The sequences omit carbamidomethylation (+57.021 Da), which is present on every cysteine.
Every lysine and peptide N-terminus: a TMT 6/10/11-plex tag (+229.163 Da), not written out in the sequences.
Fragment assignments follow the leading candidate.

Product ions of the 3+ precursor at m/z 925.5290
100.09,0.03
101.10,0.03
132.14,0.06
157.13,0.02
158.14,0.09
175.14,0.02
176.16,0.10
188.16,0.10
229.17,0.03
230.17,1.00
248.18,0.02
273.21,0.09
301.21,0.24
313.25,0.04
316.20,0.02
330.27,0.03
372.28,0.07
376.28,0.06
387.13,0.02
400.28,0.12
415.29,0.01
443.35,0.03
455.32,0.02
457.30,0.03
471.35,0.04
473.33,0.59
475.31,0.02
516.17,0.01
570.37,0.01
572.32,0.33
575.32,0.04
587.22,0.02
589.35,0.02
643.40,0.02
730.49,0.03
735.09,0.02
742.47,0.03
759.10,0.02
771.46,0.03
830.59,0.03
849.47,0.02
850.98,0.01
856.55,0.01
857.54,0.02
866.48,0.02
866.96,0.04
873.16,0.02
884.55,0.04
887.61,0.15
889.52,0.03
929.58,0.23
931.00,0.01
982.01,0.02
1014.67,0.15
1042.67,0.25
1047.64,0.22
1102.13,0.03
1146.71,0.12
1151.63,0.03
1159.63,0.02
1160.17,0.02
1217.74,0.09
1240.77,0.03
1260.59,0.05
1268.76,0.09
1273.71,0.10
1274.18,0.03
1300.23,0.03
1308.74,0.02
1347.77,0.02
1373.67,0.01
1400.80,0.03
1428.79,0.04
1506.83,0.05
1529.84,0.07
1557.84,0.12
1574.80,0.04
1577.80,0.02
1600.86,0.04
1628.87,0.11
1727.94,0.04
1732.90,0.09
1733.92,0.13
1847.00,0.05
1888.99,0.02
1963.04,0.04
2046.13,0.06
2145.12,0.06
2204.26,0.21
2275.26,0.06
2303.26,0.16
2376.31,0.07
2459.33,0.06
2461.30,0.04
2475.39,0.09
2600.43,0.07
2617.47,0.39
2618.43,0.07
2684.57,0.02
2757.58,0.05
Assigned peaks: y1 at 376.28, y2 at 473.33, y3 at 830.59, y4 at 887.61, y5 at 1047.64, y6 at 1146.71, y7 at 1217.74, y9 at 1506.83, y11 at 1732.90, y11++ at 866.96, y13++ at 1102.13, b1 at 301.21, b2 at 400.28, b3 at 457.30, b4 at 572.32, b5 at 929.58, b6 at 1042.67, b7++ at 570.37, b8 at 1268.76, b9 at 1428.79, b10 at 1557.84, b11 at 1628.87, b12 at 1727.94, b15++ at 1151.63, y2-H2O at 455.32, a1 at 273.21, a2 at 372.28, a6 at 1014.67, a8 at 1240.77, a9 at 1400.80, a10 at 1529.84, internal PEC at 387.13, internal GK at 415.29, internal KL-CO at 443.35, internal KL at 471.35, internal PECE at 516.17, internal CGK at 575.32, internal PECEA at 587.22, internal GDKL at 643.40, cleaved tag at 230.17, y11 13C at 1733.92
What it could be:
1. AVGDKLPECEAVCGKPK, 99%
Modifications: only the fixed ones; Molecular formula: C110[13C]16H212N26[15N]4O34S2; Explained intensity: 63%; Observed mass: 2773.565 Da; Order taken from the database: none

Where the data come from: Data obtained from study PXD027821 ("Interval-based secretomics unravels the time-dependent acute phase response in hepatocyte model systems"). Species: Homo sapiens. The study measures time-resolved protein secretion of the hepatocyte cell lines HepG2 and HepaRG after acute-phase stimulation with IL1b or IL6, using short serum-free collection windows over several days. It also tests ADAM and matrix metalloprotease inhibitors, such as TAPI-0, for their effect on cell surface shedding. Samples were multiplexed with TMT labels. Recorded for this sample: material: secretome (cell culture supernatant). The proteins were cleaved with trypsin. Run on Q Exactive.